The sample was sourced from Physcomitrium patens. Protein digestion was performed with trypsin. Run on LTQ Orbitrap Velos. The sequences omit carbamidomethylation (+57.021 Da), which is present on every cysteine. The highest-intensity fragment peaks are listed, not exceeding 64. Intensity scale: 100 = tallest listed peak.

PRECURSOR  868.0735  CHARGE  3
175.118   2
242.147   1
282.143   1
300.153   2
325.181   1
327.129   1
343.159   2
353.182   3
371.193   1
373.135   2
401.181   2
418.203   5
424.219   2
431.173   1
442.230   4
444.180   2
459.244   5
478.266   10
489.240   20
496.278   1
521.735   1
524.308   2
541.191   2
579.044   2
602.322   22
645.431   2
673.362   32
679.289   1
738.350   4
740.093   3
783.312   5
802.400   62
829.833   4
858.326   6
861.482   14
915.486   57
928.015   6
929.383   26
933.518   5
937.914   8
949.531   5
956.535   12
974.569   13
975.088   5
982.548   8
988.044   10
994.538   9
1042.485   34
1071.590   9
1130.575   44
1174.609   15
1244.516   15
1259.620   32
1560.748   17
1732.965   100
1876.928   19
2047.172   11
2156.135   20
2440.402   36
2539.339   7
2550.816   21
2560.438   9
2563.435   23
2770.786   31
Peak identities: 175.118 = y1, 418.203 = y3, 489.240 = y4, 602.322 = y5, 673.362 = y6, 802.400 = y7, 915.486 = y8, 1130.575 = y10, 1259.620 = y11, 1560.748 = y14, 300.153 = b3, 371.193 = b4, 442.230 = b5, 929.383 = b10, 1244.516 = b13, 401.181 = y3-NH3, 282.143 = b3-H2O, 353.182 = b4-H2O, 424.219 = b5-H2O, 783.312 = b8-H2O, 242.147 = int(QL), 373.135 = int(AADD), 431.173 = int(SDVE)
Interpretation: EAVAADDEGAISDVESQLEAIANER (99%)
Mods: none; Molecular formula: C106H172N30O46; Monoisotopic mass: 2601.2042 Da; Precursor error: -2.1 ppm; Matched intensity: 43%; Bonds covered: 15 of 24; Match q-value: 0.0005; Order not shown by the fragments: E1-V3, D6-A10, S12-D13, S16-Q17, N23-E24